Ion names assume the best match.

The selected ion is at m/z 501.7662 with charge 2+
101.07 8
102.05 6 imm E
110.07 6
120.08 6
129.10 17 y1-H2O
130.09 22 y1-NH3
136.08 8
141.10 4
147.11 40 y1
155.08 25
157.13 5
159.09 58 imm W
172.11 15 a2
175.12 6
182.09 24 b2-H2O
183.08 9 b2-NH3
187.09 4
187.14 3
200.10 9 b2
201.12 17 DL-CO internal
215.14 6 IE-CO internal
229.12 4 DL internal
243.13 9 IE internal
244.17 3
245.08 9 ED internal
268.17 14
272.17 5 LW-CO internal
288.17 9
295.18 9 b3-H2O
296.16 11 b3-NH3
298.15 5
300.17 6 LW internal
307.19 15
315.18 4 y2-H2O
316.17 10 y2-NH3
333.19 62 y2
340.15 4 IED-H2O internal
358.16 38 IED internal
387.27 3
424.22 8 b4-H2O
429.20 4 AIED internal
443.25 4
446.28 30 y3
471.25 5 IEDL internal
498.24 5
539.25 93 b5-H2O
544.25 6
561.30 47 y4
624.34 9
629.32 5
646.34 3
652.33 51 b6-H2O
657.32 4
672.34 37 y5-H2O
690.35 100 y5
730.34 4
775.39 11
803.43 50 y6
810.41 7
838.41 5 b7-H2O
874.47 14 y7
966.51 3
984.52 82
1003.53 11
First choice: QAIEDLWK
Confidence: firm, 99%
Alternatives: none close
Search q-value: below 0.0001; Source protein: Tektin (g.24846, A0A1B6GLH9); Precursor neutral mass: 1001.518 Da; Residues the ladder does not order: none

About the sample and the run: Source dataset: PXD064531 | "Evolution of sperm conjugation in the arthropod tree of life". Experimental condition: organism: Cuerna striata; material: spermatostyles (pooled from several males); extract: SDS-PAGE gel slice, in-gel tryptic digest; fraction: gel slice 2. Digestion was done with trypsin. Acquisition was done on Orbitrap Fusion Lumos.